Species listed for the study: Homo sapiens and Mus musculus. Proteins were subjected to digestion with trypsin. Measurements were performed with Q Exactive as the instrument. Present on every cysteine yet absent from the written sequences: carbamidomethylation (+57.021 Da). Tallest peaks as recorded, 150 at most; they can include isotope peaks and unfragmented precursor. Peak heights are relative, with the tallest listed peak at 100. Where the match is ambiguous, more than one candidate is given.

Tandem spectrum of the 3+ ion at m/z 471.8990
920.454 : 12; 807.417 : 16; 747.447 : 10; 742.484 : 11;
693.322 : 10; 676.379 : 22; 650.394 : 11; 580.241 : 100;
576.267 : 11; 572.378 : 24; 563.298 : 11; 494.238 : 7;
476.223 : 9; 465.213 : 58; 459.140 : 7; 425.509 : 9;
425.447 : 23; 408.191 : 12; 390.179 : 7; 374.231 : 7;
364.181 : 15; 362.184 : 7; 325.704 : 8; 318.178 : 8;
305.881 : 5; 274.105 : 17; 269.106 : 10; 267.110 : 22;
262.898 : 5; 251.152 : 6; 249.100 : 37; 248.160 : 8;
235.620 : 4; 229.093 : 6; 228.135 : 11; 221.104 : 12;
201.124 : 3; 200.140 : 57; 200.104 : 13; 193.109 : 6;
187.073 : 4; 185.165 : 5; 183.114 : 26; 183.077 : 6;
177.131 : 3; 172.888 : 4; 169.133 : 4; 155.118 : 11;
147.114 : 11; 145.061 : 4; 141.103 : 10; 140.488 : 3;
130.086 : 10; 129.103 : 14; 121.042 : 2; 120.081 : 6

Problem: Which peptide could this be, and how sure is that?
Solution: NIEHLNLN(deam)GCTK 99%

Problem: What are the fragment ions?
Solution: y1 +K = 147.114 | y2 +T = 248.160 | y3 +C = 408.191 | y4 +G = 465.213 | y5 +N(deam) = 580.241 | y6 +L = 693.322 | y8 +LN = 920.454 | b2 +NI = 228.135 | b4 +EH = 494.238 | y1-H2O = 129.103 | y1-NH3 = 130.086 | y3-H2O = 390.179 | b4-H2O = 476.223 | a2 = 200.140 | EH-H2O internal = 249.100 | HL internal = 251.152 | EH internal = 267.110

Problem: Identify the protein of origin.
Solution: F-box/LRR-repeat protein 2 (FBXL2, Q9UKC9, Homo sapiens), residues 105 to 116 (other genes whose proteins hold it: 1).

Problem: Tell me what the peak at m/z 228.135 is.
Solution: At m/z 228.135 the ion is b2, which denotes the first 2 residues (NI), charge 1+.